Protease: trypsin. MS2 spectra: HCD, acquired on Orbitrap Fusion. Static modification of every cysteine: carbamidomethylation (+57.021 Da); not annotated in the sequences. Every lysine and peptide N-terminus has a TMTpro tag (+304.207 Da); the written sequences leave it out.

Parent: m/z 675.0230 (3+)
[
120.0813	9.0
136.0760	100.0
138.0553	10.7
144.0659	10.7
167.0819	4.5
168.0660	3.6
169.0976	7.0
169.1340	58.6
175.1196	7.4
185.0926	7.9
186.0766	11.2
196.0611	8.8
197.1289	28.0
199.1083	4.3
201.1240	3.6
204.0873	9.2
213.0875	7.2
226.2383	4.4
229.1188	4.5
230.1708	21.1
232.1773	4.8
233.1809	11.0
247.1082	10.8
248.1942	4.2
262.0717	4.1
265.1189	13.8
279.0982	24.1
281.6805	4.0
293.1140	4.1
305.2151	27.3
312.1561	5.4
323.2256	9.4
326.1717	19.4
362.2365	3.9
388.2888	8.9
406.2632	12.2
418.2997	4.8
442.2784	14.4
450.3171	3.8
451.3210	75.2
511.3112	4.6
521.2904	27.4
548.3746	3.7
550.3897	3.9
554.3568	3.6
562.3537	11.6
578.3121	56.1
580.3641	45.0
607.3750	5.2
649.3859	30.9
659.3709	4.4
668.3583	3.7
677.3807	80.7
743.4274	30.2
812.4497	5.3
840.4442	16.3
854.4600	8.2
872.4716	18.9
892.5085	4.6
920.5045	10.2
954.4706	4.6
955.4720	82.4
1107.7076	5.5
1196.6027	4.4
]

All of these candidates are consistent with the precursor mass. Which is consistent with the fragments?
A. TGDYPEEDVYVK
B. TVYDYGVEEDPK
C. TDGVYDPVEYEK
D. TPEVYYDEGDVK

C, which is TDGVYDPVEYEK.

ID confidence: 99%
Peak annotations: 451.3210 = y1, 580.3641 = y2, 743.4274 = y3, 872.4716 = y4, 406.2632 = b1, 521.2904 = b2, 578.3121 = b3, 677.3807 = b4, 840.4442 = b5, 955.4720 = b6, 562.3537 = y2-H2O, 281.6805 = y2-H2O^2+, 854.4600 = y4-H2O, 659.3709 = b4-H2O, 649.3859 = a4, 812.4497 = a5, 169.1340 = internal PV-CO, 185.0926 = internal DP-CO, 197.1289 = internal PV, 201.1240 = internal VE-CO, 213.0875 = internal DP, 229.1188 = internal VE, 265.1189 = internal EY-CO, 279.0982 = internal YD, 293.1140 = internal EY, 312.1561 = internal DPV, 326.1717 = internal PVE, 136.0760 = imm(Y), 305.2151 = tag ion